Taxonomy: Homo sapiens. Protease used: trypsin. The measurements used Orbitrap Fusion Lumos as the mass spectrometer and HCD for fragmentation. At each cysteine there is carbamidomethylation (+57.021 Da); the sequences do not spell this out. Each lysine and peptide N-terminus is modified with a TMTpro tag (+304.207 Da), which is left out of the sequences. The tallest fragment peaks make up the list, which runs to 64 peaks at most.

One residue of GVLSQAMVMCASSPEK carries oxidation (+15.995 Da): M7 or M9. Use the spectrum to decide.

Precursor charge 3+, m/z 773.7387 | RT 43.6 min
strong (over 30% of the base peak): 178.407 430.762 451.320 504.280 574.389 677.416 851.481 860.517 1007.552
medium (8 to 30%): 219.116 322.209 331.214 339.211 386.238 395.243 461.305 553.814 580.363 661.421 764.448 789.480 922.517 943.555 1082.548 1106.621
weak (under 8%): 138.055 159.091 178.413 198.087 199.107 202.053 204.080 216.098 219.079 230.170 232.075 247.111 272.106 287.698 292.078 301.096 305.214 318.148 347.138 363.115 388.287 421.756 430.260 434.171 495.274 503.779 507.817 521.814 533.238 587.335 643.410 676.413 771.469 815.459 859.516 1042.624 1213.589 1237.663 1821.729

A fit to b7 at 1007.552, b8 at 1106.621 and y8 at 1213.589 is obtained with M7 and not with M9. The modification is assigned to M7: GVLSQAM(ox)VMCASSPEK.

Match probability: 0.99
Marked peaks: 451.320: y1, 580.363: y2, 677.416: y3, 339.211: y3^2, 764.448: y4, 851.481: y5, 922.517: y6, 1082.548: y7, 1213.589: y8, 461.305: b2, 574.389: b3, 661.421: b4, 789.480: b5, 860.517: b6, 1007.552: b7, 1106.621: b8, 1237.663: b9, 643.410: b4-H2O, 771.469: b5-H2O, 943.555: b7-CH4SO, 1042.624: b8-CH4SO, 198.087: SQ-H2O internal, 204.080: CA-CO internal, 216.098: SQ internal, 219.079: AM(ox) internal, 219.116: M(ox)V-CO internal, 232.075: CA internal, 247.111: M(ox)V internal, 292.078: MC internal, 318.148: AM(ox)V internal, 347.138: QAM(ox) internal, 363.115: MCA internal, 434.171: SQAM(ox) internal, 305.214: intact tag